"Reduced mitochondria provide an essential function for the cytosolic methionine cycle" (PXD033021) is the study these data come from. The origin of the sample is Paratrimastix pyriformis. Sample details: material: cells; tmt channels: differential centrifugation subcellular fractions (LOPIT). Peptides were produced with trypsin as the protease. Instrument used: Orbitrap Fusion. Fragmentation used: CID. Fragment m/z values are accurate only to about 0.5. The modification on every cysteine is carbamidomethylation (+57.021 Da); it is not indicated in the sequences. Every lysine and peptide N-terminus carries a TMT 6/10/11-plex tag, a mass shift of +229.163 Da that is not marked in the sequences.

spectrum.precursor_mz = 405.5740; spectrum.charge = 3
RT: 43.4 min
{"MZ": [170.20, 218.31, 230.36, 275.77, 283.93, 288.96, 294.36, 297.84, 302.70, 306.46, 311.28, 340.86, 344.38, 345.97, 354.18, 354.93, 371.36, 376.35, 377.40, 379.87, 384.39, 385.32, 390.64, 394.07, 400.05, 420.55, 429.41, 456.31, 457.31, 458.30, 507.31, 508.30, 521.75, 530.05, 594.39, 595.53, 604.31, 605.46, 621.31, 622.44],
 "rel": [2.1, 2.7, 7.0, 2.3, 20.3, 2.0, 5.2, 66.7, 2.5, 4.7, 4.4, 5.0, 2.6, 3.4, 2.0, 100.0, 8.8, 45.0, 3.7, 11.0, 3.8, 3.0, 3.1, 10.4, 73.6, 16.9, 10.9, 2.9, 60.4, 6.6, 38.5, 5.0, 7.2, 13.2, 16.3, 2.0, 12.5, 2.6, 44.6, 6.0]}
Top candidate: GGLHNMK 0.98
Molecular formula: C47[13C]8H93N13[15N]2O13S
Theoretical neutral mass: 1213.7007 Da
Mass error: -0.4 ppm
Bonds covered: 5 of 6
Protein's organism: Paratrimastix pyriformis
Assignments: 297.84 b4^2, 344.38 b2, 354.93 b5^2, 376.35 y1, 377.40 y1 iso1, 379.87 y4^2, 420.55 b6^2, 429.41 a3, 457.31 b3, 458.30 b3 iso1, 507.31 y2, 508.30 y2 iso1, 594.39 b4, 595.53 b4 iso1, 604.31 y3-NH3, 605.46 y3-NH3 iso1, 621.31 y3, 622.44 y3 iso1